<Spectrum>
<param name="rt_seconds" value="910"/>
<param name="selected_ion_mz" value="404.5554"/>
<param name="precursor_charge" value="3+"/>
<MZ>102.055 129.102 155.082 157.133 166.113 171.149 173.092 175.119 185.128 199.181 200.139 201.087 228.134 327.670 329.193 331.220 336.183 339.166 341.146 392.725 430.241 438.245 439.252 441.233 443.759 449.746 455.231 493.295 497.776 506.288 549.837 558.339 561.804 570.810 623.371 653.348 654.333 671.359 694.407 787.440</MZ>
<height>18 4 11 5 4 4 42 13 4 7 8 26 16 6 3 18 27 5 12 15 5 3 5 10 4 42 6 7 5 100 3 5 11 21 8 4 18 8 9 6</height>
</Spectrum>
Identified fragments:
- 102.055: E immonium
- 166.113: y2^2
- 173.092: a2
- 175.119: y1
- 200.139: int. LN-CO
- 201.087: b2
- 228.134: int. LN
- 327.670: y5-NH3^2
- 331.220: y2
- 336.183: y5^2
- 341.146: int. PQD
- 392.725: y6^2
- 441.233: y7-NH3^2
- 449.746: y7^2
- 497.776: y8-NH3^2
- 506.288: y8^2
- 561.804: y9-H2O^2
- 570.810: y9^2
- 653.348: y5-H2O
- 654.333: y5-NH3
- 671.359: y5
Candidates, best first: {"AELNLPQDRR": 0.99}
Modifications: none; Formula: C50H86N18O17; Calculated mass: 1210.6418 Da; Intensity explained: 80%; Source protein: UDP-N-acetylglucosamine--N-acetylmuramyl-(pentapeptide) pyrophosphoryl-undecaprenol N-acetylglucosamine transferase (murG, B2UPW1); Residues: 188-197; Species: Akkermansia muciniphila; Residues the ladder does not order: P6-D8

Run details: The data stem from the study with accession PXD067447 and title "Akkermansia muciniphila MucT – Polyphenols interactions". Origin (species): Akkermansia muciniphila ATCC BAA-835. Conditions of this sample: strain: MucT (ATCC BAA-835); material: cells; medium: basal medium; treatment: vehicle control; time: 12 h. For digestion, trypsin was used. For these measurements the instrument was Orbitrap Exploris 480 and fragmentation was done by HCD.